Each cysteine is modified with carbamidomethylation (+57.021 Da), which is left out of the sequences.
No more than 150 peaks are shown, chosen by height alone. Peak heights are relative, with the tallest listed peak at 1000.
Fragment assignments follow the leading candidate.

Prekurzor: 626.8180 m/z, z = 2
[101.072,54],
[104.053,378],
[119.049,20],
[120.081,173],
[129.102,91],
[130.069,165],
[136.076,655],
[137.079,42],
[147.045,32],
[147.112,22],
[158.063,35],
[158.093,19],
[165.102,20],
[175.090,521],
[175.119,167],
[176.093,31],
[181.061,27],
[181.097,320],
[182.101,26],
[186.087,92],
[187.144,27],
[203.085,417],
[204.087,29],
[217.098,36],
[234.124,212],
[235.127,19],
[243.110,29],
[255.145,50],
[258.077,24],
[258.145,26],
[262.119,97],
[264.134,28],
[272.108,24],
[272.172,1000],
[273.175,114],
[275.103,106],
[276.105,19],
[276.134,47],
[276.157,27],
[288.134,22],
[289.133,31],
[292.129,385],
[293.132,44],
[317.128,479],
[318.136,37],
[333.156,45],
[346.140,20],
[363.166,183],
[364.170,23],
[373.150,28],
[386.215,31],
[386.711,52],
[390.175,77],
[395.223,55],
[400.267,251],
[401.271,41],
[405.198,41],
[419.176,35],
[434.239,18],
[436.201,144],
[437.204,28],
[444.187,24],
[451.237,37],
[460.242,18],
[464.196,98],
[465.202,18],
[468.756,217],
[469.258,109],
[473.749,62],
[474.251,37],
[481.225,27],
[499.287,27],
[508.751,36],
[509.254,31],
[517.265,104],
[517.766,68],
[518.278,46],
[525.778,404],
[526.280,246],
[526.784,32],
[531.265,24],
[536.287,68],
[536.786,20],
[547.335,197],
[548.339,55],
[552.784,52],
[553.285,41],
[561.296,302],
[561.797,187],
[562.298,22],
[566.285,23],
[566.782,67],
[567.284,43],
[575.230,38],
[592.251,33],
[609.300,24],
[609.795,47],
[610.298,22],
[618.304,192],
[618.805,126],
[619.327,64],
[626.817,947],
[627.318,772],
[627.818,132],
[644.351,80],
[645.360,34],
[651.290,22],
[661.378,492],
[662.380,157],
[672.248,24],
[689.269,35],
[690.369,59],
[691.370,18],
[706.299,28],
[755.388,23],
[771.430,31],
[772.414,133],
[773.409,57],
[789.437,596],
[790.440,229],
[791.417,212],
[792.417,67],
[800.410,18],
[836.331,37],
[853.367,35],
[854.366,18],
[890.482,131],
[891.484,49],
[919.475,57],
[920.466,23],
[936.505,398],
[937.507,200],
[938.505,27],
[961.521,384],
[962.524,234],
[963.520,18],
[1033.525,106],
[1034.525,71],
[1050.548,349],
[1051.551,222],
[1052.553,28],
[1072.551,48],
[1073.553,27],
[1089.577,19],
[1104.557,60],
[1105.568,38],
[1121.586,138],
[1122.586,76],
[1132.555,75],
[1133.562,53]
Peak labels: y1 +R = 175.119, y2 +P = 272.172, y3 +K = 400.267, y4 +F = 547.335, y5 +N = 661.378, y6 +Q = 789.437, y6++ = 395.223, y7 +F = 936.505, y7++ = 468.756, y8 +N = 1050.548, y8++ = 525.778, y9 +A = 1121.586, y9++ = 561.296, b2 +MA = 203.085, b3 +N = 317.128, b4 +F = 464.196, b5 +Q = 592.251, b6 +N = 706.299, b7 +F = 853.367, y1-NH3 = 158.093, y2-NH3 = 255.145, y5-NH3 = 644.351, y6-NH3 = 772.414, y6-NH3++ = 386.711, y7-NH3 = 919.475, y7-NH3++ = 460.242, y8-NH3 = 1033.525, y8-NH3++ = 517.265, y9-NH3 = 1104.557, y9-NH3++ = 552.784, b5-NH3 = 575.230, b6-NH3 = 689.269, a2 = 175.090, a3 = 289.133, a4 = 436.201, prec-NH3++ = 618.304, prec++ = 626.817, internal AN = 186.087, internal NF-CO = 234.124, internal QN = 243.110, internal NF = 262.119, internal FQ = 276.134, internal ANF = 333.156, internal NFQ = 390.175, imm(Q) = 101.072, imm(M) = 104.053, imm(F) = 120.081, a2 M+1 = 176.093, b2 M+1 = 204.087, internal NF-CO M+1 = 235.127, y2 M+1 = 273.175, y3 M+1 = 401.271, a4 M+1 = 437.204, b4 M+1 = 465.202, y7++ M+1 = 469.258, y8-NH3++ M+1 = 517.766, y8++ M+1 = 526.280, y8++ M+2 = 526.784, y4 M+1 = 548.339, y9-NH3++ M+1 = 553.285, y9++ M+1 = 561.797, y9++ M+2 = 562.298, prec-NH3++ M+1 = 618.805, prec++ M+1 = 627.318, prec++ M+2 = 627.818, y5-NH3 M+1 = 645.360, y5 M+1 = 662.380, y6 M+1 = 790.440, b7 M+1 = 854.366, y7 M+1 = 937.507, y7 M+2 = 938.505, y8-NH3 M+1 = 1034.525, y8 M+1 = 1051.551, y8 M+2 = 1052.553, y9-NH3 M+1 = 1105.568, y9 M+1 = 1122.586
Candidate peptides:
- MANFQNFKPR: 99%
Modifications: none
Chemical formula: C56H85N17O14S
Precursor error: +2.5 ppm
Matched intensity: 72%
Bond coverage: 9 of 9
Precursor neutral mass: 1251.621 Da

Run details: The sample originates from Homo sapiens. Recorded for this sample: strain: HEK293T; medium: DMEM with 10% fetal calf serum and 2 mM glutamine; method: Q Exactive, HCD, label-free. Proteolysis: trypsin. Method used for fragmentation: HCD.